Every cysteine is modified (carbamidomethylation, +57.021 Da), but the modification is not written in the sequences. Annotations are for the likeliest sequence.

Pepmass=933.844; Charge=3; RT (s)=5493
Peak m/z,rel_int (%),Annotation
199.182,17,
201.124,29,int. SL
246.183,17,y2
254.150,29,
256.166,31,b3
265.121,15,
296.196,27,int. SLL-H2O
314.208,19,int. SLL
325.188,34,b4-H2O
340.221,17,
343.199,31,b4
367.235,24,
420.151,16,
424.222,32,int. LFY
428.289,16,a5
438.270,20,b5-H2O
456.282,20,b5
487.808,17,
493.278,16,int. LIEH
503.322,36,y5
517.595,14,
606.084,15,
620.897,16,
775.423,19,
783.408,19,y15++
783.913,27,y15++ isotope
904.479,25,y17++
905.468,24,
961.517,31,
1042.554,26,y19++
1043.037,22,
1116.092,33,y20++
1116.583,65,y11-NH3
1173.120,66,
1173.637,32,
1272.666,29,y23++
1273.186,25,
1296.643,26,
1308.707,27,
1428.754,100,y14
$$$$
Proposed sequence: LAASLLFYLIEHPTPIDSLSDSGIVK [strong, 90%]
Formula: C130H207N29O39
Calculated mass: 2798.5106 Da
Share of listed intensity explained: 59%
Cleavages seen: 10 of 25
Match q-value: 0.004
Stretches of unproven order: L1-A3, Y8-L9, I10-E11, P13-D21, S22-I24, V25-K26

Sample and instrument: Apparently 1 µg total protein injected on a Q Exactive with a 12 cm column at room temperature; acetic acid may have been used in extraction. The digest was prepared with trypsin. Fragmentation mode: HCD.